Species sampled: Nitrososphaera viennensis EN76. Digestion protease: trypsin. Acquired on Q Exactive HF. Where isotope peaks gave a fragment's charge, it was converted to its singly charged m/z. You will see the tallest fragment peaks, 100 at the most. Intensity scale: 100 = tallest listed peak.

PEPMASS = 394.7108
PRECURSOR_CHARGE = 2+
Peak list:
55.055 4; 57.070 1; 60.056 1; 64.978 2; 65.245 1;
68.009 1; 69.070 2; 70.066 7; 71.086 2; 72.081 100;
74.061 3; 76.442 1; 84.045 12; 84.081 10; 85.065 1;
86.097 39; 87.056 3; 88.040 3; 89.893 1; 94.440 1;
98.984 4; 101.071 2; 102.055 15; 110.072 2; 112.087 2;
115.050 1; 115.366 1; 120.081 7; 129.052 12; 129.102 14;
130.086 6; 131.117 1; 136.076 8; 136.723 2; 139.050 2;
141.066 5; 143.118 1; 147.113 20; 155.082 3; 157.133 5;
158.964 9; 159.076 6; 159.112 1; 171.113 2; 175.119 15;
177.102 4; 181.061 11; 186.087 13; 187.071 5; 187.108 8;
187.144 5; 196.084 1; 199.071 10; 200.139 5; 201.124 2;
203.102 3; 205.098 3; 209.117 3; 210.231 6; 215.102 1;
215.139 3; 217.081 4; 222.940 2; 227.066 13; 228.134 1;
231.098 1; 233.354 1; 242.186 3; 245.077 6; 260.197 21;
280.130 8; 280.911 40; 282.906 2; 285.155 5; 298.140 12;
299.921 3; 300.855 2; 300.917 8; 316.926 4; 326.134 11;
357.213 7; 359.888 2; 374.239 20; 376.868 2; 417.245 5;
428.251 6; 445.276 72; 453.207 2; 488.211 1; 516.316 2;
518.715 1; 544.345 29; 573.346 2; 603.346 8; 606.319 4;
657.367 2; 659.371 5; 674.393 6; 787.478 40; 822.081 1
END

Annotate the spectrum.
72.081 immonium V; 84.045 immonium E-H2O; 84.081 immonium K-NH3; 86.097 immonium L/I; 87.056 immonium N; 88.040 immonium D; 102.055 a1+; 129.102 y1-H2O+; 130.086 y1-NH3+; 143.118 int(VA-CO); 147.113 y1+; 171.113 int(VA); 186.087 int(AN); 187.108 int(DV-CO); 200.139 int(NL-CO); 215.102 int(DV); 217.081 a2+; 227.066 b2-H2O+; 228.134 int(NL); 242.186 y2-H2O+; 245.077 b2+; 260.197 y2+; 285.155 int(VAN); 326.134 b3-H2O+; 357.213 y3-NH3+; 374.239 y3+; 428.251 y4-NH3+; 445.276 y4+; 544.345 y5+; 659.371 y6+

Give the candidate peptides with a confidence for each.
EDVANLK
Certainty: 99%

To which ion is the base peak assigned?
Peak m/z 72.081 -> immonium V: the immonium ion of valine.

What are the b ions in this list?
b2.

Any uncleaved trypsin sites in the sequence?
Missed sites: 0.